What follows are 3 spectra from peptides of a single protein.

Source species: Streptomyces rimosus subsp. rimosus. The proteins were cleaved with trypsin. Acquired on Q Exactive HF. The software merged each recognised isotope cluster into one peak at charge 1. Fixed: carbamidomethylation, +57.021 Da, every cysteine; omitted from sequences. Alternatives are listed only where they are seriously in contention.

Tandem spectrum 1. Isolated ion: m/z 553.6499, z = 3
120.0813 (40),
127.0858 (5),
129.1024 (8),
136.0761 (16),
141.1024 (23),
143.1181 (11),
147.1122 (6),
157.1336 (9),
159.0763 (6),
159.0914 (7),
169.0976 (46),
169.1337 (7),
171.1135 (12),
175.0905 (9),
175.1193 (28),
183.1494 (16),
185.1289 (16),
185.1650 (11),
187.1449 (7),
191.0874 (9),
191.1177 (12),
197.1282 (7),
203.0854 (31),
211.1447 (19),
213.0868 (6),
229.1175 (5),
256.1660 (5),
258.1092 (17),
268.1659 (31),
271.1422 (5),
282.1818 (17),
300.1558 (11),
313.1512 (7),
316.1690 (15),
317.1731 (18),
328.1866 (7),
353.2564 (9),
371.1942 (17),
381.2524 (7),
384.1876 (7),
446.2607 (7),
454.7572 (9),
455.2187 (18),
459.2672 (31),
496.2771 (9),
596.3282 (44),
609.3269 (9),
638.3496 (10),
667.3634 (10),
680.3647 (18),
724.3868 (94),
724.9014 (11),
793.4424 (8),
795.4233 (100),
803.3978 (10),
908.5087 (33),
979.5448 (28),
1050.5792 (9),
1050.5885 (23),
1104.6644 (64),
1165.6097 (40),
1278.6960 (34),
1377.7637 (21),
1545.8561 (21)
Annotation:
ion	m/z
y(1) +R	175.1193
y(4) +GVQ	459.2672
y(5) +H	596.3282
y(6) +A	667.3634
y(7) +G	724.3868
y(8) +A	795.4233
y(9) +L	908.5087
y(9)++	454.7572
y(10) +A	979.5448
y(11) +A	1050.5792
y(12) +D	1165.6097
y(13) +L	1278.6960
y(14) +V	1377.7637
y(15)++ +A	724.9014
y(16) +P	1545.8561
b(2) +LP	211.1447
b(3) +A	282.1818
b(4) +V	381.2524
a(2)	183.1494
a(4)	353.2564
int. PA-CO	141.1024
int. AV-CO	143.1181
int. AL-CO	157.1336
int. PA	169.0976
int. AV	171.1135
int. AL	185.1289
int. LD	229.1175
int. AAL	256.1660
int. DAA	258.1092
int. PAV	268.1659
int. LDA	300.1558
int. VLD	328.1866
int. LDAA	371.1942
int. PAVLD	496.2771
Possible peptides:
  LPAVLDAALAGAHGVQR (very strong)

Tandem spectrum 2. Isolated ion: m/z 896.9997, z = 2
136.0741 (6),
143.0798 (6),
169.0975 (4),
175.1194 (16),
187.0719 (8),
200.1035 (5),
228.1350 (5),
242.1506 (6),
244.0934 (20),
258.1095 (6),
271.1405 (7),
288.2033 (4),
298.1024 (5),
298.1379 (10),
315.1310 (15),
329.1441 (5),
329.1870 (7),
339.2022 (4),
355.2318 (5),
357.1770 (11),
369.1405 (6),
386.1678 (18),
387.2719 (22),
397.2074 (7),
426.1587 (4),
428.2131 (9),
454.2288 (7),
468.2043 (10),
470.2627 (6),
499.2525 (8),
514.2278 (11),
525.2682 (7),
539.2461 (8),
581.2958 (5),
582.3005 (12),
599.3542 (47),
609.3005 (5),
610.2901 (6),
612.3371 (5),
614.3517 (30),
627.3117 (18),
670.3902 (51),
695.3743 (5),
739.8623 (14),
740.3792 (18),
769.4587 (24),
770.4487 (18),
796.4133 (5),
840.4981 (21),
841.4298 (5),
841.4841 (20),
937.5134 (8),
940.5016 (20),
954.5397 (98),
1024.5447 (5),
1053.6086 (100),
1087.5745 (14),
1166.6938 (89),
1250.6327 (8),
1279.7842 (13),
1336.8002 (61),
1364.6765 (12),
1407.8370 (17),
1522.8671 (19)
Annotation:
ion	m/z
y(1) +R	175.1194
y(2) +I	288.2033
y(3) +V	387.2719
y(5) +PD	599.3542
y(6) +A	670.3902
y(7) +V	769.4587
y(8) +A	840.4981
y(9) +N	954.5397
y(10) +V	1053.6086
y(11) +L	1166.6938
y(12) +L	1279.7842
y(13) +G	1336.8002
y(14) +A	1407.8370
y(15) +D	1522.8671
b(2) +AA	143.0798
b(3) +Q	271.1405
b(4) +D	386.1678
b(6) +AG	514.2278
b(7) +L	627.3117
b(11)	1024.5447
y(9)-NH3	937.5134
b(4)-NH3	369.1405
b(7)-H2O	609.3005
b(7)-NH3	610.2901
int. AP	169.0975
int. DA	187.0719
int. AQ	200.1035
int. AGL	242.1506
int. QD	244.0934
int. AQD	315.1310
int. AVAP	339.2022
int. DAGL	357.1770
Possible peptides:
  AAQDAGLLVNAVAPDVIR (very strong)

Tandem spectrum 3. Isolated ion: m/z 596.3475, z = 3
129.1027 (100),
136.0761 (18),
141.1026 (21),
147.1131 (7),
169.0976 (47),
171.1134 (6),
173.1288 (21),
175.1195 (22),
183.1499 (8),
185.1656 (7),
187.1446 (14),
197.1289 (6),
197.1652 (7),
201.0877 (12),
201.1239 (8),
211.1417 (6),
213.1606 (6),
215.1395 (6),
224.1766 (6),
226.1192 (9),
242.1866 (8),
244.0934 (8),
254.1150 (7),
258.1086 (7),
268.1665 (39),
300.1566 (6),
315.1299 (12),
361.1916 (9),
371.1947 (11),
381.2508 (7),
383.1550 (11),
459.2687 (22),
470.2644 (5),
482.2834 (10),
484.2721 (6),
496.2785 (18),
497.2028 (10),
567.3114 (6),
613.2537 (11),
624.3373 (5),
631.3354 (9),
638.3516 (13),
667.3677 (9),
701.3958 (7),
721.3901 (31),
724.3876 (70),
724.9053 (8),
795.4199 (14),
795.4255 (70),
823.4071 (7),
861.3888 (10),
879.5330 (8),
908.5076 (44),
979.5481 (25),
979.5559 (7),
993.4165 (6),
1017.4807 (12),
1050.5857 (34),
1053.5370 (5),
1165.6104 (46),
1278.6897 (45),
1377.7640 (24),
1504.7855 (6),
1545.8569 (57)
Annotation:
ion	m/z
y(1) +R	175.1195
y(4) +GVQ	459.2687
y(6) +AH	667.3677
y(7) +G	724.3876
y(8) +A	795.4199
y(9) +L	908.5076
y(10) +A	979.5481
y(11) +A	1050.5857
y(12) +D	1165.6104
y(13) +L	1278.6897
y(14) +V	1377.7640
y(15)++ +A	724.9053
y(16) +P	1545.8569
b(2) +KL	242.1866
b(9)	879.5330
y(13)-NH3++	631.3354
b(2)-H2O	224.1766
b(4)-NH3++	197.1289
int. PA-CO	141.1026
int. PA	169.0976
int. AV	171.1134
int. VL-CO	185.1656
int. VL	213.1606
int. DAA	258.1086
int. PAV	268.1665
int. LDA	300.1566
int. LDAA	371.1947
int. LPAV	381.2508
int. PAVLD	496.2785
int. PAVLDA	567.3114
Possible peptides:
  KLPAVLDAALAGAHGVQR (very strong)

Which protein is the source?
Acetylornithine aminotransferase (argD2, A0ABY3ZAG6).

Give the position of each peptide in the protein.
AAQDAGLLVNAVAPDVIR (358-375), KLPAVLDAALAGAHGVQR (393-410), LPAVLDAALAGAHGVQR (394-410).

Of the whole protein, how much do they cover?
Of 413 residues, they cover 36 (9%).